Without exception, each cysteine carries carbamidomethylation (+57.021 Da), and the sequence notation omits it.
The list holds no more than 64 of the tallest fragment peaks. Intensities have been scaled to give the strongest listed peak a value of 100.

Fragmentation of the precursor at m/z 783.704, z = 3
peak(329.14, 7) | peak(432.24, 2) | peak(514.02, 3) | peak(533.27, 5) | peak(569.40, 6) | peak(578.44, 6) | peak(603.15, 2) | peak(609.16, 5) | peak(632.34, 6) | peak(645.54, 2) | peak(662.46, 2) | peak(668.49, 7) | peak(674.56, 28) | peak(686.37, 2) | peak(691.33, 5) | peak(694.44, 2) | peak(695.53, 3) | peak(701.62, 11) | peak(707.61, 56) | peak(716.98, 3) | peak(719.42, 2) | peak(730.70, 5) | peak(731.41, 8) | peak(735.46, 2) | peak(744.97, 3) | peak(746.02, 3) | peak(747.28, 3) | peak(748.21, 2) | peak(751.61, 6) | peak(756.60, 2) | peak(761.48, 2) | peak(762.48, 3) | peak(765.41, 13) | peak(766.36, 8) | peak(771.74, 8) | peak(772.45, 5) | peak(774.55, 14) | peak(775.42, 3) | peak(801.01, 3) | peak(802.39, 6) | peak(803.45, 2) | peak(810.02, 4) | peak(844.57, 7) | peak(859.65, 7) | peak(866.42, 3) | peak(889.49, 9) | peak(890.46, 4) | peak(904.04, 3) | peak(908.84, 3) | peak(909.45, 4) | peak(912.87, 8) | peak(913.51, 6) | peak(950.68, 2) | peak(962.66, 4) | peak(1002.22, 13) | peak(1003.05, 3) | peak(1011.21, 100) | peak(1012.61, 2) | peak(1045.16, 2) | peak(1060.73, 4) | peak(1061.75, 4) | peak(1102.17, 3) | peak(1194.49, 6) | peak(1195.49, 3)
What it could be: {"NDVPVHLSCGDEHSAVVTGNNK": "99%"}
Modified residues: only the fixed ones
Chemical formula: C96H153N31O36S
Calculated monoisotopic mass: 2348.0815 Da
Share of listed intensity explained: 67%
Bonds covered: 11 of 21
Residues whose order the peaks leave open: N1-D2, P4-V5, H6-D11, E12-H13, G19-N21
Fragment assignments: 329.14 = b3 | 432.24 = y4 | 533.27 = y5 | 578.44 = y11^2+ | 632.34 = y6 | 674.56 = y19^3+ | 701.62 = y20-H2O^3+ or y20-NH3^3+ | 707.61 = y20^3+ | 731.41 = y7 | 765.41 = b14-H2O^2+ | 774.55 = b14^2+ | 802.39 = y8 | 803.45 = y8 M+1 | 810.02 = b15^2+ | 889.49 = y9 | 890.46 = y9 M+1 | 912.87 = y17^2+ | 1002.22 = y19-H2O^2+ | 1011.21 = y19^2+ | 1102.17 = b21^2+ | 1194.49 = b11 | 1195.49 = b11 M+1

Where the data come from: Sample details: run type: standard; material: synthetic tryptic peptide pool. Fragmentation was carried out by CID, with Orbitrap Fusion ETD as the instrument. Fragment m/z values are accurate only to about 0.5. Origin: chemical peptide synthesis.